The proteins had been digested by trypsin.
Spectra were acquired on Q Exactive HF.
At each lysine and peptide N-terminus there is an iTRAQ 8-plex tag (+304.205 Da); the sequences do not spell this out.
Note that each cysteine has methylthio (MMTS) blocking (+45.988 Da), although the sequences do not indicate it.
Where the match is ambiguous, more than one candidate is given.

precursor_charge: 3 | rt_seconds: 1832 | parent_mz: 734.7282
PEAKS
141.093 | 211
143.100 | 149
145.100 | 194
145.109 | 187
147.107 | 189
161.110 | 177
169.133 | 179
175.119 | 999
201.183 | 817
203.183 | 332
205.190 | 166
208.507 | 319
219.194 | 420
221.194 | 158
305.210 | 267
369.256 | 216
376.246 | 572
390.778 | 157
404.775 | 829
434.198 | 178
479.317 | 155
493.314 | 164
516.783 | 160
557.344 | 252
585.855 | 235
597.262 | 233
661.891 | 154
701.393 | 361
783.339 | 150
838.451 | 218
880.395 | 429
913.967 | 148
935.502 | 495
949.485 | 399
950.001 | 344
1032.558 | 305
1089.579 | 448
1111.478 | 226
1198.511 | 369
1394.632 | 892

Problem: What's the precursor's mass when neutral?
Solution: A neutral mass of 2201.163 Da follows from (m/z − 1.00728) × 3.

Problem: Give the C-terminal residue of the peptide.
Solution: Arginine, i.e. R.

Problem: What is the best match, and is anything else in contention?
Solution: AKPVSSGSPWYGSDR [confident]

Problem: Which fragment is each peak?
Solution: 175.119 = y1; 1394.632 = y13; 404.775 = b2 2+; 376.246 = b1; 880.395 = y7; 1198.511 = y11; 305.210 = whole tag; 597.262 = y5; 1111.478 = y10; 434.198 = y4; 661.891 = b8 2+; 783.339 = y6; 913.967 = y14 2+

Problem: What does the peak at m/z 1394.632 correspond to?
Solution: The ion y13 accounts for m/z 1394.632: the last 13 residues (PVSSGSPWYGSDR), charge 1+.

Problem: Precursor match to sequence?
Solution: Against the calculated m/z of 734.7303, the error is -2.8 ppm.

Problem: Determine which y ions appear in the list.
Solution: y1, y4, y5, y6, y7, y10, y11, y13 and y14.

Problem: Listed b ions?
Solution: b1, b2 and b8.